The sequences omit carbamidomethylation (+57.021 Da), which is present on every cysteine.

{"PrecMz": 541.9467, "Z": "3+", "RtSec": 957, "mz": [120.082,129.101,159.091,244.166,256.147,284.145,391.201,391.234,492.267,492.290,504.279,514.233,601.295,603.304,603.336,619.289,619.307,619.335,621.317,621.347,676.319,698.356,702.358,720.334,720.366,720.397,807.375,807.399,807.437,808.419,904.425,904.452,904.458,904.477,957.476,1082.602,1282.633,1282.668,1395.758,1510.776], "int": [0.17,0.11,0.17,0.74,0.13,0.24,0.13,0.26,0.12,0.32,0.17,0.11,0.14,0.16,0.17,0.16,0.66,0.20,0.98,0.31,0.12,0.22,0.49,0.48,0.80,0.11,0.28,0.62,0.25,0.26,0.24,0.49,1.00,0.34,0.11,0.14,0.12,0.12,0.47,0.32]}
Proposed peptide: KFDLDTPWETFPK
Conf.: 0.99
PTMs: none | Molecular formula: C78H110N16O22 | Cleavages seen: 9 of 12 | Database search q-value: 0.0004 | Source protein: NADH dehydrogenase [ubiquinone] iron-sulfur protein 3, mitochondrial (A0A0K0EBN9) | Protein's organism: Strongyloides stercoralis | Order not fixed by the main ion series: K1-D3, P12-K13
Peak annotations: y2 (244.166), y3 (391.234), y4 (492.290), y5 (621.317), y6 (807.399), y7 (904.458), b3 (391.201), b4 (504.279), b5 (619.307), b6 (720.366), y1-H2O (129.101), y5-H2O (603.304), b5-H2O (601.295), b6-H2O (702.358), int TPWE (514.233), imm. F (120.082), imm. W (159.091)

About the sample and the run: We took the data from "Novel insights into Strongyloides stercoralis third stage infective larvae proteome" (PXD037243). Organism: Strongyloides stercoralis. 10,000 iL3 lysed in RapiGest/TEAB with sonication; reduced (TCEP), alkylated (iodoacetamide), trypsin-digested, C18 cleanup. Micro-LC (Halo C18) and nano-LC (PepMap C18) with TripleTOF 5600+ DDA; searched with ProteinPilot/Mascot against S. stercoralis UniProt. The sample: material: infective third-stage larvae (iL3); time: 3 days agar plate culture; extract: RapiGest SF in TEAB lysate, tryptic digest. Cleaved with trypsin. Spectra from TripleTOF 5600.